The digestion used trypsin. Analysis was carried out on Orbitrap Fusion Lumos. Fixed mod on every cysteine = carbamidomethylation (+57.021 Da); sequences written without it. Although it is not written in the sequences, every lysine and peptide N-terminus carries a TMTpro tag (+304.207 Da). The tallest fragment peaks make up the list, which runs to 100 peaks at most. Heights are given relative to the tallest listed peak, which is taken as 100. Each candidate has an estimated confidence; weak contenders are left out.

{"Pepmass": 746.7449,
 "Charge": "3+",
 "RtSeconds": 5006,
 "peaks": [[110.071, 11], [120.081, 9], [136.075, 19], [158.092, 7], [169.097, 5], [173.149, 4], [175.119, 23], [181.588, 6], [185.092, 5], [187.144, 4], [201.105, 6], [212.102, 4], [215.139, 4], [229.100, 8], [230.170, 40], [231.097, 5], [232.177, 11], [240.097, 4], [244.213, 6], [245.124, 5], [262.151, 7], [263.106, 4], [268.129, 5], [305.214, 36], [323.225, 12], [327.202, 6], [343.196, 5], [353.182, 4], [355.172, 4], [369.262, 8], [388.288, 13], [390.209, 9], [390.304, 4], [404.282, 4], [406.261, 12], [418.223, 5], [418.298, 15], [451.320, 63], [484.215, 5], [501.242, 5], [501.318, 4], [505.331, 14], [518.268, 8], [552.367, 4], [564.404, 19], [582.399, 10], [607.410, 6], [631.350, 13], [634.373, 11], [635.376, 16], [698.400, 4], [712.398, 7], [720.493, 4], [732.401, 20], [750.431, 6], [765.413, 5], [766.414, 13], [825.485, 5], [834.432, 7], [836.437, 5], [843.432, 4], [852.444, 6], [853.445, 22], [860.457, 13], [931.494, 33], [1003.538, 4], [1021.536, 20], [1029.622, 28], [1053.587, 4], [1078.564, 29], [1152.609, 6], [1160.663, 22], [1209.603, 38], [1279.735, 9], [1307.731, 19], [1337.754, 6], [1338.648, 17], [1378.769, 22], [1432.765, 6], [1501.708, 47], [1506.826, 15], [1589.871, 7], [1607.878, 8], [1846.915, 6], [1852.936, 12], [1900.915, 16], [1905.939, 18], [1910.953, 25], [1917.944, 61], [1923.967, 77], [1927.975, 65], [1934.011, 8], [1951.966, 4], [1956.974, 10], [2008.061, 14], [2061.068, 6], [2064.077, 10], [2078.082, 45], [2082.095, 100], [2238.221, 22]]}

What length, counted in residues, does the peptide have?
It has 13 residues.

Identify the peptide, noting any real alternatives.
1. KYEMFAQTLQQSR (very high)

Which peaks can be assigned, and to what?
120.081 imm. F, 136.075 imm. Y, 158.092 y1-17, 175.119 y1, 245.124 y2-17, 262.151 y2, 305.214 intact tag, 343.196 int. QTL, 369.262 b1^2, 390.209 y3, 501.242 y4-17, 518.268 y4, 631.350 y5, 732.401 y6, 843.432 y7-17, 860.457 y7, 931.494 y8, 1029.622 b3, 1078.564 y9, 1160.663 b4, 1209.603 y10, 1279.735 a5, 1307.731 b5, 1338.648 y11, 1378.769 b6, 1501.708 y12, 1506.826 b7, 1589.871 b8-18, 1607.878 b8, 2238.221 precursor

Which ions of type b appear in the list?
b1, b3, b4, b5, b6, b7 and b8.

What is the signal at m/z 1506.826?
m/z 1506.826 = b7; the first 7 residues (KYEMFAQ), charge 1+.